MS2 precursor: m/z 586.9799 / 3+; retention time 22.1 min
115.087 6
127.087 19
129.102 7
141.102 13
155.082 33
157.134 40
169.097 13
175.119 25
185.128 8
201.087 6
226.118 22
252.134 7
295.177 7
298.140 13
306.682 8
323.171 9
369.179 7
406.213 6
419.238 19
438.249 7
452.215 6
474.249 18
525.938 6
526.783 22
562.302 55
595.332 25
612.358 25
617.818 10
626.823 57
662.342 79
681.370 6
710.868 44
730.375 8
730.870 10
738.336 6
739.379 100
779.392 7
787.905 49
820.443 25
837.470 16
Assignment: ALPGPAEASQPQPPSRR
Chance of being right: 99%
PTMs: none
Chemical formula: C75H123N25O24
Theoretical neutral mass: 1757.9173 Da
Error: +0.3 ppm
Matched intensity: 93%
Measured neutral mass: 1757.918 Da
Assigned peaks:
115.087 6 n/a
127.087 19 int. PG-CO
129.102 7 n/a
141.102 13 int. PA-CO
155.082 33 int. PG
157.134 40 a_2
169.097 13 int. PA
175.119 25 y_1
185.128 8 b_2
201.087 6 int. AE
226.118 22 int. QP
252.134 7 int. PGP
295.177 7 n/a
298.140 13 int. PAE
306.682 8 y_5++
323.171 9 int. PQP
369.179 7 int. PAEA
406.213 6 n/a
419.238 19 y_7++
438.249 7 int. PPSR
452.215 6 int. PGPAE
474.249 18 n/a
525.938 6 n/a
526.783 22 y_9++
562.302 55 y_10++
595.332 25 y_5-NH3
612.358 25 y_5
617.818 10 y_11-H2O++
626.823 57 y_11++
662.342 79 y_12++
681.370 6 n/a
710.868 44 y_13++
730.375 8 y_14-H2O++
730.870 10 y_14-NH3++
738.336 6 n/a
739.379 100 y_14++
779.392 7 y_15-NH3++
787.905 49 y_15++
820.443 25 y_7-NH3
837.470 16 y_7

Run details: The sample: run type: standard. Precursors were fragmented using HCD. No biological sample was used; the peptides were synthesised.